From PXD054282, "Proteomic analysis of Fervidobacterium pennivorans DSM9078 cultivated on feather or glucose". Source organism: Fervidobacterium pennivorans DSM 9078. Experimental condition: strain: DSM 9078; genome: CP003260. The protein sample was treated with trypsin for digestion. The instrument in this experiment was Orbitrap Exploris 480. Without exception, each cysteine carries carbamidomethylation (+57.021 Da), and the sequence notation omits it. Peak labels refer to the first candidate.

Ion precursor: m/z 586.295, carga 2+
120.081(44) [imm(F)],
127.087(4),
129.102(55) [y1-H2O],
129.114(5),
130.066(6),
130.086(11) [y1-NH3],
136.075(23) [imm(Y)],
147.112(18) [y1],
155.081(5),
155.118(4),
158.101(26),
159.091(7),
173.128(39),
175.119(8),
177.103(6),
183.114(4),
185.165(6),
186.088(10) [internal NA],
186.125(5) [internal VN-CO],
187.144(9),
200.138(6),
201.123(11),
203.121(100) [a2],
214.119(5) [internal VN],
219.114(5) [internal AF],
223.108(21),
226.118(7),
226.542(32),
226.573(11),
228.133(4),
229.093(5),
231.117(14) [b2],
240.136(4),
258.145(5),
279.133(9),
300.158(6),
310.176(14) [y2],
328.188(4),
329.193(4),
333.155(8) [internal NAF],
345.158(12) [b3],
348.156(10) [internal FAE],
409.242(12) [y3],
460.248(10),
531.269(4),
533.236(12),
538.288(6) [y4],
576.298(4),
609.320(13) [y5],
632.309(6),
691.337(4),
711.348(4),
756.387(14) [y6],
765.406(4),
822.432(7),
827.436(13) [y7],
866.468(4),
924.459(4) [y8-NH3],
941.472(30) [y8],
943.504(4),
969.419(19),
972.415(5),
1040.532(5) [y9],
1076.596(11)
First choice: MVNAFAEVYK
Confidence: 99%
Alternative assignments: n/a
Calculated mass: 1170.5743 Da
Matched intensity: 55%
Bonds covered: 9 of 9
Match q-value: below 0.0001
Organism: Fervidobacterium pennivorans
Neutral mass: 1170.575 Da
Order not fixed by the main ion series: none